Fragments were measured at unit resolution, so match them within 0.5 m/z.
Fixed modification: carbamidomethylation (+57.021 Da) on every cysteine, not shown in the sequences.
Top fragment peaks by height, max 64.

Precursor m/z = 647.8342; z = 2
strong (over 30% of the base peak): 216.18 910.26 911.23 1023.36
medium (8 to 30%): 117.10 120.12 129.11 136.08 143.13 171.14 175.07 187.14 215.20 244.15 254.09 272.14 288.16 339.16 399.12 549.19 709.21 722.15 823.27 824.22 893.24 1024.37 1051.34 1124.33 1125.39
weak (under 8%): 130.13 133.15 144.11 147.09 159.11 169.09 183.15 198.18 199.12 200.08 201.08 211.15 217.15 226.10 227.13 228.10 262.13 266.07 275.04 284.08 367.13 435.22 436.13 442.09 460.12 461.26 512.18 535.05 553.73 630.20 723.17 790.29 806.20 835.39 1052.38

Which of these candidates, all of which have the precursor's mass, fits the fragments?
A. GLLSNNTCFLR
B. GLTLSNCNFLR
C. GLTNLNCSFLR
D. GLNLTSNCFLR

The answer is B. A count of matched b and y ions gives 6 for A, 12 for B, 9 for C and 7 for D.

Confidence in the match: 0.99
Peak labels:
ion	m/z
Imm-F	120.12
a2	143.13
b2	171.14
y1	175.07
a3	244.15
b3-H2O	254.09
b3	272.14
y2	288.16
b4-H2O	367.13
y3	435.22
y8²⁺	512.18
y4	549.19
y5	709.21
y6-NH3	806.20
y6	823.27
y6 13C	824.22
y7-NH3	893.24
y7	910.26
y7 13C	911.23
y8	1023.36
y8 13C	1024.37
y9	1124.33
y9 13C	1125.39